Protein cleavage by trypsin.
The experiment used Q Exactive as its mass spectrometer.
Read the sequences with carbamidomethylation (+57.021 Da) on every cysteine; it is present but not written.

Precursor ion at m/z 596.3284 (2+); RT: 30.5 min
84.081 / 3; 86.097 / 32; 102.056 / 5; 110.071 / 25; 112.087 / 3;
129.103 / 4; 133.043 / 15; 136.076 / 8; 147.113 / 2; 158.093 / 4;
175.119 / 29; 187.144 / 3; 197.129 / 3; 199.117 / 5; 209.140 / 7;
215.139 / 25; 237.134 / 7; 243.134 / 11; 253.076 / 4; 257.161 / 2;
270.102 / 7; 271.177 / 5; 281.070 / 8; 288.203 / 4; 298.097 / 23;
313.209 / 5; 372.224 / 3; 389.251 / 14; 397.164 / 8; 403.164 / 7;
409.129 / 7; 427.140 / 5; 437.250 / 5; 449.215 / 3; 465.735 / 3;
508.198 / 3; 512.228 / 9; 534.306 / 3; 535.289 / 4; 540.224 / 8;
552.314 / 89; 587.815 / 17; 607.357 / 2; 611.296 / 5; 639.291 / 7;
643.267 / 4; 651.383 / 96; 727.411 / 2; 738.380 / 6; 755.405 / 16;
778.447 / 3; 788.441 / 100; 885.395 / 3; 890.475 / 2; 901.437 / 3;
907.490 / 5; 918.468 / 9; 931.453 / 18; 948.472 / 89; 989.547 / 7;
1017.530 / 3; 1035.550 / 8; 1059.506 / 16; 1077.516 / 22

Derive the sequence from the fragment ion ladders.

The precursor has m/z 596.3284 and charge 2+, which gives a neutral mass of 1190.642 Da.

Series: y; read from: C-terminus; start: water plus a proton (19.018):
y1 175.119: +156.101 = R
y3 437.250: +262.131 = maybe V + Y; order not shown
y? 778.447: +341.197 = residues not identified by this step
y? 907.490: +129.043 = E
y? 1035.550: +128.060 = Q
Between the last y ion and the whole peptide (MH+): 156.10 = R

Reading from the N-terminal end, the b series starts at a proton (1.007):
b? 755.405: +754.398 = residues not identified by this step
b? 918.468: +163.063 = Y
b? 1017.530: +99.062 = V
Remainder from the last b ion to MH+ minus water: 156.11 = R

Sequence with mass gaps: RQE<341.197>YVR.

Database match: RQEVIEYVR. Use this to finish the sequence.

VIE weighs 341.195, for the gap of 341.197.
Whole peptide: calculated 1190.641 Da, measured 1190.642.

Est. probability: 0.99
Identified fragments:
Imm-L/I: 86.097
y(1): 175.119
precursor-17(2+): 587.815
b(6): 755.405
b(7): 918.468
y(8): 1035.550
Imm-Y: 136.076
a(8): 989.547
b(6)-17: 738.380
y(7): 907.490
y(3): 437.250
Imm-E: 102.056
y(1)-17: 158.093
y(6): 778.447
b(7)-17: 901.437
b(8): 1017.530
Imm-R-17: 112.087
a(7): 890.475
a(6): 727.411
y(2)-17: 257.161
Probable second peptide in the scan: LECHVYTIR, 2+, precursor 595.80. Ions: b(2) 243.134, y(2) 288.203, y(3) 389.251, b(3) 403.164, b(4) 540.224, y(4) 552.314, b(5) 639.291, y(5) 651.383, y(6) 788.441, y(7) 948.472, y(8) 1077.516